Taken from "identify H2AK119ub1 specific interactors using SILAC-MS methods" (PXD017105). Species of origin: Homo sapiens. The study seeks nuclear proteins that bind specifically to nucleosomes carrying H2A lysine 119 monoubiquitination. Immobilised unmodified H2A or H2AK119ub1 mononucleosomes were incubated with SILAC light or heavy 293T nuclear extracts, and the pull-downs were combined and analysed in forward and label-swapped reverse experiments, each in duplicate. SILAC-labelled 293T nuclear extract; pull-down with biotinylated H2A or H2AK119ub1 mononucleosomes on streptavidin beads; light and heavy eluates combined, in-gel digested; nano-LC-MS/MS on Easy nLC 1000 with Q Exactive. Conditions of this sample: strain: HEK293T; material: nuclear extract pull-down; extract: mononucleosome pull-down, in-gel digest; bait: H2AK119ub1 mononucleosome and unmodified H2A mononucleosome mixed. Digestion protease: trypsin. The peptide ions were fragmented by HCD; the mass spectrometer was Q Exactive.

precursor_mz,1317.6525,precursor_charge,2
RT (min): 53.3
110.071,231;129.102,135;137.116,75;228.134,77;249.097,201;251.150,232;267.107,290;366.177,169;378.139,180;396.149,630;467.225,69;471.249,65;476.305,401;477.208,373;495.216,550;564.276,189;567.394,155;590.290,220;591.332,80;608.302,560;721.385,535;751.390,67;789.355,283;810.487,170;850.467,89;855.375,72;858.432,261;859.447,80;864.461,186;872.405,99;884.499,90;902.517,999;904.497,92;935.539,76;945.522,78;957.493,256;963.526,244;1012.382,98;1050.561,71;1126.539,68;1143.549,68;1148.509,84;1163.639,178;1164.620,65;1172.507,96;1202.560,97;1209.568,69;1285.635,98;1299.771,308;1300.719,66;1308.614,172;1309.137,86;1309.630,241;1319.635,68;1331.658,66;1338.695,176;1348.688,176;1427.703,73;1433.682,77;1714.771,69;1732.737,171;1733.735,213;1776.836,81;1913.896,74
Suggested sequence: EHEVLIHVEDETWDPTLDHLAK(+8) 0.90
PTMs: a heavy SILAC label on K22; Chemical formula: C111[13C]6H176N28[15N]2O39; Monoisotopic mass: 2633.2853 Da; Cleavages seen: 10 of 21; Protein: Bifunctional 3'-5' exonuclease/ATP-dependent helicase WRN (WRN, Q14191)
Peak annotations: 476.305: y(4), 591.332: y(5), 902.517: y(8), 1776.836: y(15), 1913.896: y(16), 267.107: b(2), 396.149: b(3), 495.216: b(4), 608.302: b(5), 721.385: b(6), 858.432: b(7), 1148.509: b(19)(2+), 137.116: y(1)-H2O, 884.499: y(8)-H2O, 249.097: b(2)-H2O, 378.139: b(3)-H2O, 477.208: b(4)-H2O, 590.290: b(5)-H2O, 1714.771: b(14)-H2O, 467.225: a(4), 1309.137: prec-NH3(2+), 251.150: int IH, 366.177: int HEV, 564.276: int PTLDH, 110.071: Imm-H, 1309.630: prec-NH3(2+) 13C